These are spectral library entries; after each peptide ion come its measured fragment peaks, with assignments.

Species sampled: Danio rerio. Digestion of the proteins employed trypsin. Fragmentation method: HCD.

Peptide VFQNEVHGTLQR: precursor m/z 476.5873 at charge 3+
#1 165.103,19
#2 175.119,21 <y1>
#3 181.061,5
#4 183.114,8
#5 197.129,15
#6 201.124,7
#7 204.135,6
#8 216.099,6 <NE-CO internal>
#9 217.082,5
#10 219.150,65 <a2>
#11 225.099,5
#12 226.083,12 <NE-H2O internal>
#13 227.067,4
#14 227.213,4
#15 227.229,8
#16 237.136,6 <VH internal>
#17 243.109,7 <QN internal>
#18 244.093,17 <NE internal>
#19 246.124,5
#20 247.145,9 <b2>
#21 259.108,6
#22 272.172,11
#23 276.135,16 <FQ internal>
#24 303.179,5 <y2>
#25 318.179,4
#26 343.162,6 <NEV internal>
#27 354.143,8 <QNE-H2O internal>
#28 355.125,10
#29 356.199,44 <y6++>
#30 372.151,12 <QNE internal>
#31 390.179,5 <FQN internal>
#32 405.733,10 <y7++>
#33 416.263,8 <y3>
#34 453.210,4
#35 461.251,9 <y8-H2O++>
#36 470.255,5 <y8++>
#37 510.250,6
#38 517.308,9 <y4>
#39 518.764,5 <y9-NH3++>
#40 519.222,8 <FQNE internal>
#41 527.277,19 <y9++>
#42 529.272,8
#43 531.219,9
#44 563.259,5
#45 573.788,13
#46 574.332,92 <y5>
#47 582.301,36 <y10-H2O++>
#48 582.794,57 <y10-NH3++>
#49 584.353,5
#50 591.252,5
#51 591.306,12 <y10++>
#52 596.789,4
#53 647.323,8
#54 656.330,4 <y11-NH3++>
#55 664.839,15 <y11++>
#56 677.419,5
#57 678.288,4
#58 680.325,4
#59 694.367,5 <y6-NH3>
#60 711.391,100 <y6>
#61 810.459,30 <y7>
#62 939.503,19 <y8>
#63 1053.547,27 <y9>
#64 1064.512,5
Confidence in the match: 0.99

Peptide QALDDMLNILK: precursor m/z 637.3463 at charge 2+
#1 136.076,38
#2 147.113,65 <y1>
#3 154.098,25
#4 155.082,58
#5 172.109,61 <a2>
#6 175.072,11
#7 175.119,11
#8 182.093,39 <b2-H2O>
#9 183.077,14 <b2-NH3>
#10 183.113,11
#11 185.092,12
#12 199.181,12
#13 200.104,43 <b2>
#14 200.140,12 <LN-CO internal>
#15 201.124,14 <LD-CO internal>
#16 221.042,11
#17 227.222,24
#18 228.135,26 <LN internal>
#19 229.119,18 <LD internal>
#20 231.044,18
#21 242.151,22
#22 260.198,57 <y2>
#23 268.166,10
#24 278.064,32
#25 279.048,28
#26 280.167,16
#27 296.074,18
#28 296.161,22 <b3-NH3>
#29 298.177,21
#30 313.187,20 <b3>
#31 341.220,15 <LNI internal>
#32 344.146,23 <LDD internal>
#33 359.176,10 <MLN internal>
#34 362.102,16 <DDM internal>
#35 365.183,11
#36 373.282,24 <y3>
#37 383.266,9
#38 410.204,13 <b4-H2O>
#39 411.263,10
#40 474.203,15 <DMLN internal>
#41 475.186,16 <LDDM internal>
#42 487.325,42 <y4>
#43 525.231,24 <b5-H2O>
#44 526.216,40 <b5-NH3>
#45 539.323,12
#46 587.285,11
#47 589.229,18
#48 593.305,10
#49 600.409,37 <y5>
#50 628.341,45 <p-H2O++>
#51 656.273,21 <b6-H2O>
#52 702.316,29
#53 706.328,12
#54 731.450,45 <y6>
#55 769.357,17 <b7-H2O>
#56 779.372,19
#57 815.400,11
#58 846.478,53 <y7>
#59 848.383,13
#60 883.400,80 <b8-H2O>
#61 961.505,100 <y8>
#62 996.484,34 <b9-H2O>
#63 1074.589,51 <y9>
#64 1145.626,16 <y10>
Confidence in the match: 0.99

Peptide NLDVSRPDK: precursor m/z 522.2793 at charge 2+
#1 110.072,2
#2 115.087,2
#3 129.102,7 <y1-H2O>
#4 130.087,4 <y1-NH3>
#5 136.076,2
#6 141.103,4
#7 147.113,7 <y1>
#8 155.118,10
#9 157.109,2
#10 183.113,15
#11 187.108,2 <VS internal>
#12 200.140,87 <a2>
#13 201.124,3 <LD-CO internal>
#14 211.108,6 <b2-NH3>
#15 213.088,2 <PD internal>
#16 226.156,2
#17 227.114,2
#18 227.222,5
#19 228.135,24 <b2>
#20 229.118,3 <LD internal>
#21 244.166,8
#22 267.117,2
#23 309.109,3
#24 326.135,3 <b3-NH3>
#25 341.182,3 <y3-H2O>
#26 343.162,8 <b3>
#27 343.210,2 <VSR internal>
#28 351.202,3 <y6++>
#29 359.193,5 <y3>
#30 408.716,6 <y7++>
#31 456.222,2 <SRPD internal>
#32 458.237,4 <DVSR internal>
#33 461.244,2
#34 465.257,10 <y8++>
#35 470.250,13
#36 474.230,3
#37 480.803,2
#38 484.247,3
#39 489.809,9
#40 505.255,2
#41 513.764,5 <p-NH3++>
#42 515.295,4 <y4>
#43 555.293,4
#44 565.385,2
#45 573.300,6
#46 584.316,2 <y5-H2O>
#47 602.327,27 <y5>
#48 670.317,13
#49 683.388,2 <y6-H2O>
#50 685.366,3 <b6>
#51 688.328,14
#52 701.396,33 <y6>
#53 735.451,2
#54 771.421,2
#55 783.401,2
#56 793.387,2
#57 798.413,6 <y7-H2O>
#58 799.387,6
#59 801.414,2
#60 816.423,100 <y7>
#61 826.407,3
#62 897.450,3 <b8>
#63 929.509,5 <y8>
#64 939.491,17
Confidence in the match: 0.99

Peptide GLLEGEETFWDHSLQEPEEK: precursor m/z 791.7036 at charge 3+
#1 171.113,56 <b2>
#2 175.119,94
#3 187.072,24 <EG internal>
#4 199.108,10 <EP-CO internal>
#5 213.088,9
#6 215.140,33 <LE-CO internal>
#7 227.103,18 <EP internal>
#8 227.211,11
#9 227.227,53
#10 239.176,14
#11 242.150,8 <LQ internal>
#12 243.135,39 <LE internal>
#13 258.146,27 <y2-H2O>
#14 276.156,36 <y2>
#15 284.197,39 <b3>
#16 298.104,9 <EGE-H2O internal>
#17 300.156,16 <LEG internal>
#18 316.115,14 <EGE internal>
#19 318.146,11
#20 356.146,17 <EPE internal>
#21 399.152,13
#22 403.233,11
#23 484.242,9 <y4-H2O>
#24 502.252,100 <y4>
#25 510.183,10
#26 528.196,8
#27 531.291,39
#28 548.768,10 <y9++>
#29 595.286,11
#30 611.315,8
#31 613.282,16 <y5-H2O>
#32 631.295,17 <y5>
#33 699.324,13 <y11++>
#34 710.315,10
#35 742.330,8 <y6-NH3>
#36 759.355,16 <y6>
#37 772.855,12 <y12++>
#38 773.402,32
#39 774.394,63
#40 775.380,36
#41 823.384,21 <y13++>
#42 872.438,15 <y7>
#43 879.396,11 <y14-NH3++>
#44 887.903,12 <y14++>
#45 896.391,8
#46 952.925,10
#47 959.467,30 <y8>
#48 972.425,13 <y16-NH3++>
#49 978.556,8
#50 980.935,61 <y16++>
#51 1036.448,14 <y17-H2O++>
#52 1036.946,26 <y17-NH3++>
#53 1045.457,28 <y17++>
#54 1088.606,9
#55 1096.531,36 <y9>
#56 1101.999,11 <y18++>
#57 1144.513,9
#58 1211.555,38 <y10>
#59 1330.578,11
#60 1331.573,12
#61 1397.631,27 <y11>
#62 1459.615,26
#63 1544.711,12 <y12>
#64 1588.651,12
Confidence in the match: 0.99